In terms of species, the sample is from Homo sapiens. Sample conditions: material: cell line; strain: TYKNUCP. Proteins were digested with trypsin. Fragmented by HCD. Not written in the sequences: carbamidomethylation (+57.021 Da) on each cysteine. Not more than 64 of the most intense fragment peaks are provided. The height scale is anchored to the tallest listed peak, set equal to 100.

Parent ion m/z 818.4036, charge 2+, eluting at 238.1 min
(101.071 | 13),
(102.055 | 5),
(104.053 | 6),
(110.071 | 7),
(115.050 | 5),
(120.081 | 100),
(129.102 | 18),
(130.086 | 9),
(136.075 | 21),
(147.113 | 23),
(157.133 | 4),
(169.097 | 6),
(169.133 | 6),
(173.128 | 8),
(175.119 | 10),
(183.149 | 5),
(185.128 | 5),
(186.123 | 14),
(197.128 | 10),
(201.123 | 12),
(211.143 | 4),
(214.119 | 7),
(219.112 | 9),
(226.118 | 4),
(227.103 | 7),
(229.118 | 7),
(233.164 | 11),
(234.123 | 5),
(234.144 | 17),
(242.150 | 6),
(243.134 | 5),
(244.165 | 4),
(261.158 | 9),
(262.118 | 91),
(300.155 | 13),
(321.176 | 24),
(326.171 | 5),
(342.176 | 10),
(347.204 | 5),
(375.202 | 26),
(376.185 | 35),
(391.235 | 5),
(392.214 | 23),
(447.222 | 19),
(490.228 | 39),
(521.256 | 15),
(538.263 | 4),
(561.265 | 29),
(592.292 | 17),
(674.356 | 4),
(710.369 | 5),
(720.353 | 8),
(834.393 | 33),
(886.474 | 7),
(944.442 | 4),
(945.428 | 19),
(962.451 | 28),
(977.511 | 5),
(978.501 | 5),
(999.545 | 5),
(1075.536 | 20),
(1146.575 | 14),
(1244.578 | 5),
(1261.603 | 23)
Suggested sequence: [+43.0058]-AFLDALQNQAEASSK (0.99)
PTMs: carbamylation on the N-terminus
Chemical formula: C69H110N20O26
Calculated mass: 1634.7900 Da
Backbone bonds with an ion: 14 of 14
Species: Homo sapiens
Order not fixed by the main ion series: none
Identified fragments:
mz,ion
101.071,immonium Q
102.055,immonium E
115.050,b1
120.081,immonium F
129.102,y1-H2O
130.086,y1-NH3
147.113,y1
157.133,int. AL-CO
185.128,int. AL
201.123,int. LD-CO
229.118,int. LD
233.164,int. FL-CO
234.123,a2
234.144,y2
242.150,int. LQ
261.158,int. FL
262.118,b2
300.155,int. LDA
321.176,y3
347.204,a3
375.202,b3
376.185,int. FLD
392.214,y4
447.222,int. FLDA
490.228,b4
521.256,y5
561.265,b5
592.292,y6
674.356,b6
720.353,y7
834.393,y8
944.442,y9-H2O
945.428,y9-NH3
962.451,y9
1075.536,y10
1146.575,y11
1244.578,b11
1261.603,y12